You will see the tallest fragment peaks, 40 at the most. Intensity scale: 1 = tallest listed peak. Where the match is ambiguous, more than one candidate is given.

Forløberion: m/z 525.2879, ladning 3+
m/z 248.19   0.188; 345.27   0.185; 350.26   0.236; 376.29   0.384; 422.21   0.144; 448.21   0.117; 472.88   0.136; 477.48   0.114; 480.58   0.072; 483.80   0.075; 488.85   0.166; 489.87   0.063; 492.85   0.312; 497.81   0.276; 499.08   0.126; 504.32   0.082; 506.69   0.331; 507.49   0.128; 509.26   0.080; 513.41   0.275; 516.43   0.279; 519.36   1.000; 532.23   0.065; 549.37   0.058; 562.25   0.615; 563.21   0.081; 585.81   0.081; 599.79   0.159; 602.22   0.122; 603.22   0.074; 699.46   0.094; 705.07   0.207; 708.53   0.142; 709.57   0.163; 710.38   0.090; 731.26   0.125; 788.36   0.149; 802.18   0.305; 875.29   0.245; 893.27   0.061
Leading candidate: (tmt)-STNAQGSHWK(tmt)
Match confidence: almost certain, 99%
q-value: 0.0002
Protein match: Thyroid hormone receptor alpha (Thra, P63058)
Neutral mass: 1572.842 Da
Ion assignments:
m/z 248.19   0.188 n/a; 345.27   0.185 n/a; 350.26   0.236 y3++; 376.29   0.384 y1+; 422.21   0.144 y5++; 448.21   0.117 n/a; 472.88   0.136 n/a; 477.48   0.114 n/a; 480.58   0.072 n/a; 483.80   0.075 n/a; 488.85   0.166 n/a; 489.87   0.063 n/a; 492.85   0.312 n/a; 497.81   0.276 b8-H2O++; 499.08   0.126 n/a; 504.32   0.082 n/a; 506.69   0.331 b8++; 507.49   0.128 n/a; 509.26   0.080 n/a; 513.41   0.275 n/a; 516.43   0.279 n/a; 519.36   1.000 prec-H2O+++; 532.23   0.065 b3+; 549.37   0.058 n/a; 562.25   0.615 y2+; 563.21   0.081 y2+ M+1; 585.81   0.081 n/a; 599.79   0.159 b9++; 602.22   0.122 n/a; 603.22   0.074 n/a; 699.46   0.094 y3+; 705.07   0.207 n/a; 708.53   0.142 n/a; 709.57   0.163 n/a; 710.38   0.090 n/a; 731.26   0.125 b5+; 788.36   0.149 b6+; 802.18   0.305 n/a; 875.29   0.245 b7+; 893.27   0.061 n/a

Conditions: Organism(s): Mus musculus. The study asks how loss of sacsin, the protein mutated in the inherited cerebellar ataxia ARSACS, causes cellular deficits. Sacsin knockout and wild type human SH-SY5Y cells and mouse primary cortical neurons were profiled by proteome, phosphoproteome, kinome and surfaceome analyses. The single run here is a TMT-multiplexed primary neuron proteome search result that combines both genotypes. The peptides come from proteins digested with trypsin. Fragmentation: CID. Fragment tolerance: 0.5 m/z.